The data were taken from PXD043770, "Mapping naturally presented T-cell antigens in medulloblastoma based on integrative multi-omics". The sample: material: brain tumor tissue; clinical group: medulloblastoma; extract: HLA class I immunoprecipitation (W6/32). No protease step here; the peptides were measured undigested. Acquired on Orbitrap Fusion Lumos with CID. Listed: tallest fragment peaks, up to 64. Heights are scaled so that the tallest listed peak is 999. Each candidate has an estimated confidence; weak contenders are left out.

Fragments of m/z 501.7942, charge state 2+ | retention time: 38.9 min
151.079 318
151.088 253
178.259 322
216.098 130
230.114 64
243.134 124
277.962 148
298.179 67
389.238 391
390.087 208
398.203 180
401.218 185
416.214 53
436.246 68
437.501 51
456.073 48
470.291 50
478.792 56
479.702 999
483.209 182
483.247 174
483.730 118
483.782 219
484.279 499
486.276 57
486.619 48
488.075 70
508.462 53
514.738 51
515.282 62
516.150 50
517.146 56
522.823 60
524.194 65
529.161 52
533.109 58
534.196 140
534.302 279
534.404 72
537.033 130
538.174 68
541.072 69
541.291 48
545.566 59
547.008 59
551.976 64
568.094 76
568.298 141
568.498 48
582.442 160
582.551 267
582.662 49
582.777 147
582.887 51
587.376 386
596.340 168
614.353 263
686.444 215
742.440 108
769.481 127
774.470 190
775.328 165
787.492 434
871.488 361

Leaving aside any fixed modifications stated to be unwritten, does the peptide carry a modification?
Negative.

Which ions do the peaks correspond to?
389.238 y3 +KEI; 587.376 y5 +VV; 686.444 y6 +V; 787.492 y7 +T; 216.098 b2 +SQ; 416.214 b4 +TV; 515.282 b5 +V; 614.353 b6 +V; 742.440 b7 +K; 871.488 b8 +E; 436.246 b8^2+; 243.134 y2-H2O; 769.481 y7-H2O; 398.203 b4-H2O; 596.340 b6-H2O

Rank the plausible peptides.
1. SQTVVVKEI (prob. 99%)

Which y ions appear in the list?
y3, y5, y6 and y7.

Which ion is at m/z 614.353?
m/z 614.353 is due to b6, that is, the first 6 residues (SQTVVV), charge 1+.

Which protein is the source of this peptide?
Podocalyxin (PODXL, O00592), residues 405 to 413.